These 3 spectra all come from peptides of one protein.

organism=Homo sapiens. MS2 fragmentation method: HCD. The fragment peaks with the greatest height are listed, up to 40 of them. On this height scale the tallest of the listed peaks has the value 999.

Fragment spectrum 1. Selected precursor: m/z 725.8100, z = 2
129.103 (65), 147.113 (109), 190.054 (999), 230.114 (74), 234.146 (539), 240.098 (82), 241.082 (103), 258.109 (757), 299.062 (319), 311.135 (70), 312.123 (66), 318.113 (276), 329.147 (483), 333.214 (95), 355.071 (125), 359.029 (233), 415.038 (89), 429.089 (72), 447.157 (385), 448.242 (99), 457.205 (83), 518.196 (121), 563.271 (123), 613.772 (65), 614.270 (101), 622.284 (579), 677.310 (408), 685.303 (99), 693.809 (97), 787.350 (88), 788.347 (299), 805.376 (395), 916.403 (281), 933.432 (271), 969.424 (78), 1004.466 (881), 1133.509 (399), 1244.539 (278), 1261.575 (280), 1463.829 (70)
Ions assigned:
* 129.103 = y1-18
* 147.113 = y1
* 190.054 = b1
* 230.114 = int QE-28
* 234.146 = y2
* 240.098 = int QE-18
* 258.109 = int QE
* 311.135 = int QEA-18
* 318.113 = b2
* 329.147 = int QEA
* 333.214 = y3
* 447.157 = b3
* 448.242 = y4
* 457.205 = int QEAQ
* 518.196 = b4
* 563.271 = y5
* 622.284 = y11-18^2+
* 677.310 = y6
* 693.809 = p-64^2+
* 787.350 = y7-18
* 788.347 = y7-17
* 805.376 = y7
* 916.403 = y8-17
* 933.432 = y8
* 1004.466 = y9
* 1133.509 = y10
* 1244.539 = y11-17
* 1261.575 = y11
Proposed sequence: (ac)-M(ox)QEAQQNDDVSK (confidence 0.90)

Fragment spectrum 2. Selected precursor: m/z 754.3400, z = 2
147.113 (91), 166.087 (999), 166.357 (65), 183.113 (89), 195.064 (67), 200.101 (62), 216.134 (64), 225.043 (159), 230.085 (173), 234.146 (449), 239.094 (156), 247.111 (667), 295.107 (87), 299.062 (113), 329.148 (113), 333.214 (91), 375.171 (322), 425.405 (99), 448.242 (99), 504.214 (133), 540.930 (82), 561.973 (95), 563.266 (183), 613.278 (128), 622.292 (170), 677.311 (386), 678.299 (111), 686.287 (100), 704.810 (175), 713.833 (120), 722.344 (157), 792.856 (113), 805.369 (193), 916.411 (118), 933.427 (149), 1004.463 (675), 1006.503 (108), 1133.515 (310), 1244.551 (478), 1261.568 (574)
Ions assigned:
* 147.113 = y1
* 183.113 = b2-64
* 216.134 = y2-18
* 234.146 = y2
* 247.111 = b2
* 329.148 = int QEA
* 333.214 = y3
* 375.171 = b3
* 448.242 = y4
* 504.214 = b4
* 563.266 = y5
* 677.311 = y6
* 686.287 = b6-17
* 704.810 = y12^2+
* 722.344 = p-64^2+
* 805.369 = y7
* 916.411 = y8-17
* 933.427 = y8
* 1004.463 = y9
* 1133.515 = y10
* 1244.551 = y11-17
* 1261.568 = y11
Proposed sequence: VM(ox)QEAQQNDDVSK (confidence 0.99)

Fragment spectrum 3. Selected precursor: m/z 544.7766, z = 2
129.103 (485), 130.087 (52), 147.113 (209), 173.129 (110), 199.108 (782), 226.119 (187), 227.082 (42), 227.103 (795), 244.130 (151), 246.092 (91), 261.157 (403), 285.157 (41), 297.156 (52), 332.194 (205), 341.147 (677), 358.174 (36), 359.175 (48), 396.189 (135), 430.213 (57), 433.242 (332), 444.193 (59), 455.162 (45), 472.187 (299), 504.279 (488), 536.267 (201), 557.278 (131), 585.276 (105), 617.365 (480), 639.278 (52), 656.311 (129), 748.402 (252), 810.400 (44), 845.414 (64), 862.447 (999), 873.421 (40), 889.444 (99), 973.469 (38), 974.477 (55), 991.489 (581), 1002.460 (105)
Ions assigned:
* 129.103 = y1-18
* 130.087 = y1-17
* 147.113 = y1
* 199.108 = a2
* 227.103 = b2
* 244.130 = y2-17
* 246.092 = int NM
* 261.157 = y2
* 332.194 = y3
* 341.147 = b3
* 358.174 = int ATAN
* 359.175 = int NML
* 430.213 = int NMLA
* 433.242 = y4
* 444.193 = a4
* 455.162 = b4-17
* 472.187 = b4
* 504.279 = y5
* 536.267 = p-17^2+
* 557.278 = a5
* 585.276 = b5
* 617.365 = y6
* 639.278 = b6-17
* 656.311 = b6
* 748.402 = y7
* 845.414 = y8-17
* 862.447 = y8
* 991.489 = y9
Proposed sequence: PENMLATANK (confidence 0.99)

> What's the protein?
Serine/threonine-protein phosphatase 4 regulatory subunit 3A (PPP4R3A, Q6IN85).

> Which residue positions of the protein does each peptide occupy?
VMQEAQQNDDVSK (400-412), MQEAQQNDDVSK (401-412), PENMLATANK (458-467).

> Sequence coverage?
Of the 833 residues in the protein, the peptides cover 23, or 3%.